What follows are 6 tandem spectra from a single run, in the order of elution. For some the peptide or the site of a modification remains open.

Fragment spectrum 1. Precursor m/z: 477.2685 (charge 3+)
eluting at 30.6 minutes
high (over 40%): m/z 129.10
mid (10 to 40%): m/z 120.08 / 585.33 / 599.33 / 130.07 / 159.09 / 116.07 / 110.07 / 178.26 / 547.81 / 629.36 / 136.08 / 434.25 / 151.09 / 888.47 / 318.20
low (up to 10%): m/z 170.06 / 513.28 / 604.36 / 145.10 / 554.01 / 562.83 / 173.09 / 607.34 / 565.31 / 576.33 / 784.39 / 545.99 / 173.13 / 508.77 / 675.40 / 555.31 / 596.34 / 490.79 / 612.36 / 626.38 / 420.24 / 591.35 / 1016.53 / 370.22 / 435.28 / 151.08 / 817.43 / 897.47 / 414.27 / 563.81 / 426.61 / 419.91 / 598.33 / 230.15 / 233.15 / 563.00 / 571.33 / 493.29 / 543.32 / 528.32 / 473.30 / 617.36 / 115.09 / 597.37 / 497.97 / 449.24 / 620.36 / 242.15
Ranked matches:
#1 ATKIQASFRGHIT (confidence 99%)
Formula: C63H104N20O18
Stretches of unproven order: A1-T2, S7-H11, I12-T13
Interpreted peaks:
233.15: y2 +IT
817.43: y7
888.47: y8 +A
1016.53: y9 +Q
508.77: y9^2
565.31: y10^2 +I
629.36: y11^2 +K
419.91: y11^3
173.09: b2 +AT
414.27: b4 +KI
599.33: b11^2
596.34: b6-NH3
145.10: a2
110.07: imm H
120.08: imm F
420.24: y11^3 isotope

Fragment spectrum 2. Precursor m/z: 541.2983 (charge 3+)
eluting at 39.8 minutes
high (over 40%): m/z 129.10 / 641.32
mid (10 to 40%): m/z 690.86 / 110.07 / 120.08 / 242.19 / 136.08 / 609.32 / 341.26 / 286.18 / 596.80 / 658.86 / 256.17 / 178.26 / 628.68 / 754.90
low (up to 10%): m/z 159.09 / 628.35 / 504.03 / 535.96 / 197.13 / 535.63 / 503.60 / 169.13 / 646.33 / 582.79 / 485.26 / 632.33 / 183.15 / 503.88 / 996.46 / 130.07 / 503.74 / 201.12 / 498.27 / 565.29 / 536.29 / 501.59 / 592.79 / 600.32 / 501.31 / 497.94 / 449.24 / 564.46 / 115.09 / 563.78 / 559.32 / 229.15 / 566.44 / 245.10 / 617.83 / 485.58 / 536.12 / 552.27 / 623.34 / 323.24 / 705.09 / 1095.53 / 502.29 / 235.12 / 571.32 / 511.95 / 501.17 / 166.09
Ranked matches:
#1 IKVPMM[Oxidation]NSKKYPVA (confidence 45%)
#2 IKVPM[Oxidation]MNSKKYPVA (confidence 40%)
The fragments leave the site open.
Interpreted peaks for the first candidate:
286.18: y3 +PVA
449.24: y4 +Y
592.79: y10^2
641.32: y11^2 +P
690.86: y12^2 +V
754.90: y13^2 +K
242.19: b2 +IK
341.26: b3 +V
609.32: y11-CH4SO^2
658.86: y12-CH4SO^2
323.24: b3-H2O
136.08: imm Y

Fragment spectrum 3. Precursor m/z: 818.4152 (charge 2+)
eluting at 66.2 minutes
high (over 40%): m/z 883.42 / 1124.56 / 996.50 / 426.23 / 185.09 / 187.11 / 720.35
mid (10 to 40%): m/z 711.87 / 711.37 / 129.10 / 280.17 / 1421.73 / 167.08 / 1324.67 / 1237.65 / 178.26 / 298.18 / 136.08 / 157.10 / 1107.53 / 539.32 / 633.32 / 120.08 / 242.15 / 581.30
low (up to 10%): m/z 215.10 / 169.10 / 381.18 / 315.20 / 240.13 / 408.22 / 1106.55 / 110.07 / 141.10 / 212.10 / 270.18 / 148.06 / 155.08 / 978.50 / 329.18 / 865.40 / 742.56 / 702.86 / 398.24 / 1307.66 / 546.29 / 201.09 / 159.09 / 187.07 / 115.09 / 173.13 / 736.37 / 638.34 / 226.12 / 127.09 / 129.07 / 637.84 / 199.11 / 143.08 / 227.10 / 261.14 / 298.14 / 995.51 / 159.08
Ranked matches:
#1 DVPSIQIYSSRELE (confidence 99%)
Formula: C71H114N18O26
Stretches of unproven order: D1-V2, R11-E12
Interpreted peaks:
148.06: y1 +E
261.14: y2 +L
546.29: y4 +RE
633.32: y5 +S
720.35: y6 +S
883.42: y7 +Y
996.50: y8 +I
1124.56: y9 +Q
1237.65: y10 +I
1324.67: y11 +S
1421.73: y12 +P
711.37: y12^2
215.10: b2 +DV
865.40: y7-H2O
978.50: y8-H2O
1106.55: y9-H2O
1107.53: y9-NH3
1307.66: y11-NH3
381.18: b4-H2O
187.11: a2
157.10: internal-PS-CO
167.08: internal-PS-H2O
185.09: internal-PS
242.15: internal-IQ
280.17: internal-PSI-H2O
298.18: internal-PSI
329.18: internal-SIQ
426.23: internal-PSIQ
539.32: internal-PSIQI
136.08: imm Y
711.87: y12^2 isotope

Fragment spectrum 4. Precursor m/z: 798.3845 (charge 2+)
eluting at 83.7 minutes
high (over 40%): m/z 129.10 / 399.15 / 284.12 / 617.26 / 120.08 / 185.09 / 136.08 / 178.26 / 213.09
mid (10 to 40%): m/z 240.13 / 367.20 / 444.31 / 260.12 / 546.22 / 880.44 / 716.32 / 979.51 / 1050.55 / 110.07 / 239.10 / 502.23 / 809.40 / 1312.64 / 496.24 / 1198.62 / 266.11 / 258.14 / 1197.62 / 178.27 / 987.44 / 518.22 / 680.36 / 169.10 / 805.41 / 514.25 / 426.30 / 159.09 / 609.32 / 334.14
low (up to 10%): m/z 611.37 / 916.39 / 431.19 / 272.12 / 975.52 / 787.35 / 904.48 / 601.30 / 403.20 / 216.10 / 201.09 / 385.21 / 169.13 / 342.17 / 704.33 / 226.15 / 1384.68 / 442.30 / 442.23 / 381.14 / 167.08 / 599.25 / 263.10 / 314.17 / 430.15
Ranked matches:
#1 DPADFAVAEALEKYG (confidence 99%)
Formula: C72H106N16O25
Stretches of unproven order: D1-P2, Y14-G15
Interpreted peaks:
239.10: y2 +YG
367.20: y3 +K
496.24: y4 +E
609.32: y5 +L
680.36: y6 +A
809.40: y7 +E
880.44: y8 +A
979.51: y9 +V
1050.55: y10 +A
1197.62: y11 +F
1312.64: y12 +D
213.09: b2 +DP
284.12: b3 +A
399.15: b4 +D
546.22: b5 +F
617.26: b6 +A
716.32: b7 +V
987.44: b10 +AEA
266.11: b3-H2O
381.14: b4-H2O
599.25: b6-H2O
185.09: a2
518.22: a5
169.10: internal-PA
201.09: internal-AE
240.13: internal-EK-H2O
258.14: internal-EK
263.10: internal-DF
272.12: internal-AEA
314.17: internal-EAL
334.14: internal-ADF
385.21: internal-AEAL
431.19: internal-PADF
502.23: internal-PADFA
601.30: internal-PADFAV
120.08: imm F
136.08: imm Y
1198.62: y11 isotope

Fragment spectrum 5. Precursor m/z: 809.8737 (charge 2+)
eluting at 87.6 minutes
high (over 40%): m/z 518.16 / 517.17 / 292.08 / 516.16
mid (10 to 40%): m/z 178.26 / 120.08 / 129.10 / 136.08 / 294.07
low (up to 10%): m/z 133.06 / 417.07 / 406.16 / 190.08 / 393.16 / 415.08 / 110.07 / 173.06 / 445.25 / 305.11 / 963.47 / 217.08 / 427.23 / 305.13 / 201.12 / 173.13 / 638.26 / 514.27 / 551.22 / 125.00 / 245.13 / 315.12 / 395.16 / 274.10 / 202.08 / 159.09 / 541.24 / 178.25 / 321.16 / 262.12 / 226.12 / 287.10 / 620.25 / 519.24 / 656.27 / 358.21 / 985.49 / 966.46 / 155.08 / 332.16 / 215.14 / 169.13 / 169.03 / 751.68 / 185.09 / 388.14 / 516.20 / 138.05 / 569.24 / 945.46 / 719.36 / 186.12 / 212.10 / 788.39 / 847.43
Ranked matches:
#1 SGGFGYSPFLSITDGN (confidence 99%)
Formula: C73H103N17O25
Stretches of unproven order: S1-G3, F4-Y6, P8-F9, L10-S11
Interpreted peaks:
133.06: y1 +N
190.08: y2 +G
305.11: y3 +D
406.16: y4 +T
519.24: y5 +I
719.36: y7 +LS
963.47: y9 +PF
202.08: b3 +SGG
569.24: b6 +FGY
656.27: b7 +S
173.06: y2-NH3
287.10: y3-H2O
388.14: y4-H2O
945.46: y9-H2O
551.22: b6-H2O
638.26: b7-H2O
541.24: a6
120.08: imm F
136.08: imm Y

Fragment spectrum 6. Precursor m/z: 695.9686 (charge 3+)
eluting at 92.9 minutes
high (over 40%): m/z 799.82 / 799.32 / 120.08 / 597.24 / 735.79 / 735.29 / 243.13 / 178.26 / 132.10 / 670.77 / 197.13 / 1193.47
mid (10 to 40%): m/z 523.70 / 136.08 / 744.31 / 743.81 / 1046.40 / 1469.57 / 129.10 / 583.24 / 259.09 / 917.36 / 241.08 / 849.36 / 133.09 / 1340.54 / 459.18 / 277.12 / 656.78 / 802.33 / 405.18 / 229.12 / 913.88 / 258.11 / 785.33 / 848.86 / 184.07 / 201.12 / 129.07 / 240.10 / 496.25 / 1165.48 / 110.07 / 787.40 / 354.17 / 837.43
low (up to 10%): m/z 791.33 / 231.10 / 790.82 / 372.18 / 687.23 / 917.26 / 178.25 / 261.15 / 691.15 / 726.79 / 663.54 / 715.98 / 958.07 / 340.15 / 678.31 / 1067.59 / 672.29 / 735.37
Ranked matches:
#1 DRDHFMDEFFEQVEEI (confidence 99%)
Formula: C92H128N22O32S
Stretches of unproven order: D1-M6
Interpreted peaks:
132.10: y1 +I
261.15: y2 +E
802.33: b6
917.36: b7 +D
459.18: b7^2
1046.40: b8 +E
523.70: b8^2
1193.47: b9 +F
597.24: b9^2
1340.54: b10 +F
670.77: b10^2
1469.57: b11 +E
735.29: b11^2
799.32: b12^2 +Q
848.86: b13^2 +V
243.13: y2-H2O
372.18: y3-H2O
1165.48: a9
201.12: internal-VE-CO
229.12: internal-VE
231.10: internal-EE-CO
240.10: internal-EQ-H2O
241.08: internal-EE-H2O
258.11: internal-EQ
259.09: internal-EE
277.12: internal-EF
405.18: internal-FEQ
110.07: imm H
120.08: imm F
735.79: b11^2 isotope
799.82: b12^2 isotope
849.36: b13^2 isotope

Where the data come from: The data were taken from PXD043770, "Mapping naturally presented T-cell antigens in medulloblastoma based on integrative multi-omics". The analysed material came from Homo sapiens. Tissue lysed in CHAPS buffer; HLA-I (W6/32) and HLA-II (Tü39/L243) immunoaffinity purification, TFA elution, ultrafiltration; some ZipTip C18 desalted, others direct injection; label-free DDA on Orbitrap Fusion Lumos. The sample: material: brain tumor tissue; clinical group: medulloblastoma; extract: HLA class II immunoprecipitation (Tü39 and L243). Proteolytic digestion was not part of the sample preparation. Fragmentation: HCD; instrument: Orbitrap Fusion Lumos.